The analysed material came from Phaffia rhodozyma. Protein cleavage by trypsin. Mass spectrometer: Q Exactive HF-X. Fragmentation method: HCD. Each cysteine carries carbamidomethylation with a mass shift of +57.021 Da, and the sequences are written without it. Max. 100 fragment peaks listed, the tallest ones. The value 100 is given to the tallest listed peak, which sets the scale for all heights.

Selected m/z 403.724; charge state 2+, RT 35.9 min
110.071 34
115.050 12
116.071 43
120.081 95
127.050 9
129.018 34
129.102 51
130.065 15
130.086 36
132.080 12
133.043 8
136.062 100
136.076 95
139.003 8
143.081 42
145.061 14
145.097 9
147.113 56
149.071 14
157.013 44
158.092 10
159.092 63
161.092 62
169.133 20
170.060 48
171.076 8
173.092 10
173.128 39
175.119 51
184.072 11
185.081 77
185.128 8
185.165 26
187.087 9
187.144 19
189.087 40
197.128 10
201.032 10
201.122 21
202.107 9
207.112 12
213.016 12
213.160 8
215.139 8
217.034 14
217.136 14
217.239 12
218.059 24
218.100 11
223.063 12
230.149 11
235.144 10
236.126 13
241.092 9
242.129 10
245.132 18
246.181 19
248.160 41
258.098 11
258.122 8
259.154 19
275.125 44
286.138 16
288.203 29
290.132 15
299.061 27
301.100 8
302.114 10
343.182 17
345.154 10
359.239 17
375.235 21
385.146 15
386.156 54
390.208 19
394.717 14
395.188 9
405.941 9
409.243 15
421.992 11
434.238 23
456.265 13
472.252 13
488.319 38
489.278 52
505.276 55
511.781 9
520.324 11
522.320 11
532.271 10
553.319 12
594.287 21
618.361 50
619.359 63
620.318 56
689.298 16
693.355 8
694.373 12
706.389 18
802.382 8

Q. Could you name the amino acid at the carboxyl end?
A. Lysine [K].

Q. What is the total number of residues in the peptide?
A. It contains 7 residues.

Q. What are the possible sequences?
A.
1. STIAWTK - very strong, 98%

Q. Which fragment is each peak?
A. imm W at 159.092; a2 at 161.092; y1 at 147.113; y4 at 505.276; y1-H2O at 129.102; y5 at 618.361; y2 at 248.160; b2 at 189.087; y1-NH3 at 130.086; y3 at 434.238; precursor-H2O^2 at 394.717; y2-H2O at 230.149; b2-H2O at 171.076

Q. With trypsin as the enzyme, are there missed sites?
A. No site was missed.

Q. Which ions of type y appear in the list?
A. y1, y2, y3, y4 and y5.

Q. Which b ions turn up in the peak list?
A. b2.